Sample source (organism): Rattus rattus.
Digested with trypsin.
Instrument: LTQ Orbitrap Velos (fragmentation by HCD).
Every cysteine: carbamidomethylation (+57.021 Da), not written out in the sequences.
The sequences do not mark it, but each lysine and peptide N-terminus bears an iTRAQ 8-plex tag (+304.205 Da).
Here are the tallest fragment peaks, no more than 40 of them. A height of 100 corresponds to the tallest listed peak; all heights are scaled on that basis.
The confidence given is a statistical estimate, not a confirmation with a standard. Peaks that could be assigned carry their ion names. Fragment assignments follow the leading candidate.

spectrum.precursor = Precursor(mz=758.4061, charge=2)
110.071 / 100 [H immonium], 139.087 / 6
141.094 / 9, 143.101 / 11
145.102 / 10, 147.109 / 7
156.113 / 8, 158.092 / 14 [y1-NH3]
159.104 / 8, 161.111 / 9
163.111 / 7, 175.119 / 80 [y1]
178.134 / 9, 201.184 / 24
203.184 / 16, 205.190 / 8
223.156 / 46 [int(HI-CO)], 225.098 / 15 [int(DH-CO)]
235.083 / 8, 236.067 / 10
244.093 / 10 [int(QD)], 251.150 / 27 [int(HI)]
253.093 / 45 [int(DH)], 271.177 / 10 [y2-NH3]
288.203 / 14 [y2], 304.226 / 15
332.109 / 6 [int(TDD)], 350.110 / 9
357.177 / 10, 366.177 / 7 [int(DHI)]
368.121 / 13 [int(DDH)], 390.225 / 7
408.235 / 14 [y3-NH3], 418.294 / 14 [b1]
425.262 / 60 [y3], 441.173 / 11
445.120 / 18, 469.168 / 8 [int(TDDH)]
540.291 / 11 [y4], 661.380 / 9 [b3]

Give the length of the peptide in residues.
Its length is 10 residues.

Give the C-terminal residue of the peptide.
It is arginine (R).

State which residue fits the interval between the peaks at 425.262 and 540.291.
Measured gap 115.029 versus residue mass 115.027: a match to aspartate (D).

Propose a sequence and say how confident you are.
1) LQDVTDDHIR - 0.99